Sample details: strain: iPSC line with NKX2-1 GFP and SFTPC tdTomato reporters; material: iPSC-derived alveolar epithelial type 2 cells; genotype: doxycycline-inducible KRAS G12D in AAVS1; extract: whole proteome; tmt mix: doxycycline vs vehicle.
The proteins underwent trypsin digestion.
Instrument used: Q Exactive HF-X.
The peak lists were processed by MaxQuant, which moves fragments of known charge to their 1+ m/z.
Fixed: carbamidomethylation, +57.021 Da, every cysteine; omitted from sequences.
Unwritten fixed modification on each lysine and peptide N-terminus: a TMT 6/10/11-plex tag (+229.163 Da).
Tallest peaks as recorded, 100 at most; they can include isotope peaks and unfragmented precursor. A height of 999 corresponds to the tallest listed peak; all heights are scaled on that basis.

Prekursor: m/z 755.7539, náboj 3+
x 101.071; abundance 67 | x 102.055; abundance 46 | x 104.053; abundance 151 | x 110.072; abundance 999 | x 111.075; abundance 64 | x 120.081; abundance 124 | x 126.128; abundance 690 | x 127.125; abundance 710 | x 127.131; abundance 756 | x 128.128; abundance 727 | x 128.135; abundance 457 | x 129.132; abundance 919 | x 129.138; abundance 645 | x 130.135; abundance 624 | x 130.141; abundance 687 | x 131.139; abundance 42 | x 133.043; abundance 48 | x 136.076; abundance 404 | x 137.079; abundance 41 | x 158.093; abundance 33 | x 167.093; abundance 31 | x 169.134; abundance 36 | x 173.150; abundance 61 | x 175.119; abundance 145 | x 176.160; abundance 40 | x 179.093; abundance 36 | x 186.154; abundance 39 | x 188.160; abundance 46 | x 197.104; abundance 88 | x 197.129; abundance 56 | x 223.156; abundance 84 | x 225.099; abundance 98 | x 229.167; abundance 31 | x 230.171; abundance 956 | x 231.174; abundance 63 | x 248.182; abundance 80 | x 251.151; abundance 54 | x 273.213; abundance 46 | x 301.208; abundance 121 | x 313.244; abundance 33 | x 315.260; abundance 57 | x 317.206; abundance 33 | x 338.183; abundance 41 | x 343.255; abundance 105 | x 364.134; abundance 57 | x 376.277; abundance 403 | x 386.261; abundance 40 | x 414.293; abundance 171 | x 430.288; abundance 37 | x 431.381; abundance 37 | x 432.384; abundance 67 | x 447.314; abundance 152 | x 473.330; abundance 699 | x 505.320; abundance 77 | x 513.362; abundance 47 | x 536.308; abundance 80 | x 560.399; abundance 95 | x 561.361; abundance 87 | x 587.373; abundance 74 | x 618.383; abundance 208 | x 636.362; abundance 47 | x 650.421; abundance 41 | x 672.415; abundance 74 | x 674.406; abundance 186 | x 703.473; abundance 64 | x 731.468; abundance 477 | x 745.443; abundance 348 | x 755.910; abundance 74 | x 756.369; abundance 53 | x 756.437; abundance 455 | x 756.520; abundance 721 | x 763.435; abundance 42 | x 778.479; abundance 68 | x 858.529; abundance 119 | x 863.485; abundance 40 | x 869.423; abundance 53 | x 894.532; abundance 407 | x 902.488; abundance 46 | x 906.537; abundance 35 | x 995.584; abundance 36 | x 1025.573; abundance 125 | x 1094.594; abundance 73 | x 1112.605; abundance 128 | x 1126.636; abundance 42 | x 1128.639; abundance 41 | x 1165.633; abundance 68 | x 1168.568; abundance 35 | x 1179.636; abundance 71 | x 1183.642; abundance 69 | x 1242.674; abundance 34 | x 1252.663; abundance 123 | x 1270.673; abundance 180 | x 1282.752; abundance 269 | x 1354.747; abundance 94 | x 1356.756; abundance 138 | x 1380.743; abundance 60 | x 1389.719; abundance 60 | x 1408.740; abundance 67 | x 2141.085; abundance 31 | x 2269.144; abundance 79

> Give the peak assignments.
376.28 y1 +K, 473.33 y2 +P, 587.37 y3 +N, 674.41 y4 +S, 745.44 y5 +A, 858.53 y6 +I, 995.58 y7 +H, 301.21 b1 +A, 414.29 b2 +L, 561.36 b3 +F, 618.38 b4 +G, 731.47 b5 +L, 894.53 b6 +Y, 1025.57 b7 +M, 1112.61 b8 +S, 1183.64 b9 +A, 1270.67 b10 +S, 1094.59 b8-H2O, 1165.63 b9-H2O, 1252.66 b10-H2O, 1389.72 b11-H2O, 273.21 a1, 703.47 a5, 1242.67 a10, 197.10 internal SH-CO, 223.16 internal HI-CO, 225.10 internal SH, 251.15 internal HI, 338.18 internal SHI, 104.05 Imm-M, 110.07 Imm-H, 120.08 Imm-F, 136.08 Imm-Y, 230.17 cleaved tag, 126.13 reporter, 127.13 reporter, 127.13 reporter, 128.13 reporter, 128.14 reporter, 129.13 reporter, 129.14 reporter, 130.14 reporter, 130.14 reporter, 131.14 reporter, 111.08 Imm-H iso1, 137.08 Imm-Y iso1, 231.17 cleaved tag iso1

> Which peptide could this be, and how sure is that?
1) ALFGLYMSASHIASNPK (confident, 99%)

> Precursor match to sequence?
The m/z calculates to 755.7537, so the error is +0.2 ppm.